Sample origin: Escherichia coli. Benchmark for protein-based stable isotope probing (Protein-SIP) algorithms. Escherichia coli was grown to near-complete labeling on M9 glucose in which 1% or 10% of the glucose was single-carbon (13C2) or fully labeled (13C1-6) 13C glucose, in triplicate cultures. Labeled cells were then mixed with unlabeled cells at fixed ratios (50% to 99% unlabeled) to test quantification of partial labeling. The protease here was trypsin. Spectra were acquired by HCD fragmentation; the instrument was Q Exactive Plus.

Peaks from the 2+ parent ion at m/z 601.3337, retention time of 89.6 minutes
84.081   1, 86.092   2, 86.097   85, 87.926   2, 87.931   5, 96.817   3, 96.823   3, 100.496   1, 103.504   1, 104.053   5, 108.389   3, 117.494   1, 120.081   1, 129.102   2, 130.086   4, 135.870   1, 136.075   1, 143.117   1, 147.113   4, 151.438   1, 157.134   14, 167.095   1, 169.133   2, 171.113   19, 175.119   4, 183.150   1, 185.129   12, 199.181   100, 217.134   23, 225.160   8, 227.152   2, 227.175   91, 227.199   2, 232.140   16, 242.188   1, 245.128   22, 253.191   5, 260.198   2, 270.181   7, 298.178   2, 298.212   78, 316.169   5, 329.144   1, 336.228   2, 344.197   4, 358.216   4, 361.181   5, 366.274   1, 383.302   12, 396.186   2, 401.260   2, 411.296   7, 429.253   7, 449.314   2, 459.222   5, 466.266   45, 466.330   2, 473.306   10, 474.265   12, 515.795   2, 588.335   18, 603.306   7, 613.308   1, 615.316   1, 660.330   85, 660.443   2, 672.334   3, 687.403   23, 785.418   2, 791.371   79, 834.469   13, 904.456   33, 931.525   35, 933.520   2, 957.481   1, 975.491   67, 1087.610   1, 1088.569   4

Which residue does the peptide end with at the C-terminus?
That is arginine (R).

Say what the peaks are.
175.119 y1 +R, 232.140 y2 +G, 361.181 y3 +E, 474.265 y4 +L, 603.306 y5 +E, 660.330 y6 +G, 791.371 y7 +M, 396.186 y7++, 904.456 y8 +L, 975.491 y9 +A, 1088.569 y10 +L, 227.175 b2 +LL, 298.212 b3 +A, 411.296 b4 +L, 957.481 y9-H2O, 199.181 a2, 383.302 a4, 157.134 int(LA-CO), 185.129 int(LA), 316.169 int(ALM), 429.253 int(LALM), 86.097 L/I immonium, 104.053 M immonium

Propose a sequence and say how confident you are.
LLALMGELEGR (very high)
Probable second peptide in the scan: IGVPFVDGGVIK [z=2] - 147.113 y1, 171.113 b2, 260.198 y2, 270.181 b3, 473.306 y5, 588.335 y6, 687.403 y7, 785.418 b8, 834.469 y8, 931.525 y9, 1087.610 y11